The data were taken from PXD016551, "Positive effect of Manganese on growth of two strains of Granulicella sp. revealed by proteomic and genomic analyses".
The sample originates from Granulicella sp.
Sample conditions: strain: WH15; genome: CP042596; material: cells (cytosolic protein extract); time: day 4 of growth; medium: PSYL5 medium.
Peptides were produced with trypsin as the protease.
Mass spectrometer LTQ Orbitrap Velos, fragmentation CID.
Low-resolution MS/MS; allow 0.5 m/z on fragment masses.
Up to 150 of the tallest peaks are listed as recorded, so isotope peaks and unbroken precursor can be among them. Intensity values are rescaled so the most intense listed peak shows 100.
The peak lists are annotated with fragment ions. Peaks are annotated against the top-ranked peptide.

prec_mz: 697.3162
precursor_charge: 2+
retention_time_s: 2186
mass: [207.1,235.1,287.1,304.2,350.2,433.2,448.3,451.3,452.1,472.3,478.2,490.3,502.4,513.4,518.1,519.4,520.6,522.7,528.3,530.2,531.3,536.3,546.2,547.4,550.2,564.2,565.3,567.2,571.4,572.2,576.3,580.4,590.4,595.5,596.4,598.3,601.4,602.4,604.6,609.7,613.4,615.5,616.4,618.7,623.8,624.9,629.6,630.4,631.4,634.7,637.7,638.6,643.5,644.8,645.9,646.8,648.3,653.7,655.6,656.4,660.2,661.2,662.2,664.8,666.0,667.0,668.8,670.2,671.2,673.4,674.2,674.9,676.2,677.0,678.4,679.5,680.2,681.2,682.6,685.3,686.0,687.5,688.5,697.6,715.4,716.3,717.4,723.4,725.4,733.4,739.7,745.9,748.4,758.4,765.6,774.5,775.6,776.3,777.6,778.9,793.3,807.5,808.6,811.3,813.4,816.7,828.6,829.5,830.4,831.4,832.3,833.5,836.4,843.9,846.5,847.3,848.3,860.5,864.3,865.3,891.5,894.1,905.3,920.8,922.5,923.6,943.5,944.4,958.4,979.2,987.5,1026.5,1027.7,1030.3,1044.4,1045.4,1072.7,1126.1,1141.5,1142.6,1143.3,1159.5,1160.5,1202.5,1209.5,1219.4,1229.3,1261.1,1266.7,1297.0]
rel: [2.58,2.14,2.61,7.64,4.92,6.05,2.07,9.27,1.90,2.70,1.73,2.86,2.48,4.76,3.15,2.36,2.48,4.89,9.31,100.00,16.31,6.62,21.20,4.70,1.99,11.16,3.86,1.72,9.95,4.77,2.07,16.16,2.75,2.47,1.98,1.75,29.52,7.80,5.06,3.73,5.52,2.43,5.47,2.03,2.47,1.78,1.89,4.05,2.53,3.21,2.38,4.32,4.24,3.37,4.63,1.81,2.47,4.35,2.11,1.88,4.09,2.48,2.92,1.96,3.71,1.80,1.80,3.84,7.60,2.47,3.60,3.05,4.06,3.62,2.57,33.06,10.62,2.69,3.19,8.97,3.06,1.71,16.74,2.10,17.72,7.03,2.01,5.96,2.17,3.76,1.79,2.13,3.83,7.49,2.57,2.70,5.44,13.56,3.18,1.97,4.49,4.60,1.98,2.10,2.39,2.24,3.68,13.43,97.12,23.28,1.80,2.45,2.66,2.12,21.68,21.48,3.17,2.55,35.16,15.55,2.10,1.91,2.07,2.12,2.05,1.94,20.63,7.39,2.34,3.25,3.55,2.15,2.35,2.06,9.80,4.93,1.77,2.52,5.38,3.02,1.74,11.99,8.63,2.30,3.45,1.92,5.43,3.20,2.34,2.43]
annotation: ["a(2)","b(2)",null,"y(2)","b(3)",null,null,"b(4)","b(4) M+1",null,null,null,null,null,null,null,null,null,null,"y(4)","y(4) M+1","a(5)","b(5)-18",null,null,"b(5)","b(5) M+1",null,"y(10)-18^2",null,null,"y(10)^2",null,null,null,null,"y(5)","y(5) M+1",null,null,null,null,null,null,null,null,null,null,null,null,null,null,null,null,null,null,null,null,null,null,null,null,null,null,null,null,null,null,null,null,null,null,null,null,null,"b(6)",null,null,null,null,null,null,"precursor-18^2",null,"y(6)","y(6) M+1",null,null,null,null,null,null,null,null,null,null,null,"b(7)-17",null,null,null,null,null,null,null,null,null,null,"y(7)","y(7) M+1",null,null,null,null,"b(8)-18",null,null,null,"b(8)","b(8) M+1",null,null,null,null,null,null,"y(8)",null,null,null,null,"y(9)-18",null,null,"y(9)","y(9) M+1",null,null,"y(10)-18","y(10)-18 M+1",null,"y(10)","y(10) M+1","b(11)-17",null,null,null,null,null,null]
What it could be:
- SFDTIDNAPEER, 99%
PTMs: none; Chemical formula: C58H88N16O24; Calculated mass: 1392.6157 Da; Bond coverage: 8 of 11; Observed mass: 1392.618 Da; Order taken from the database: S1-F2, P9-E10, E11-R12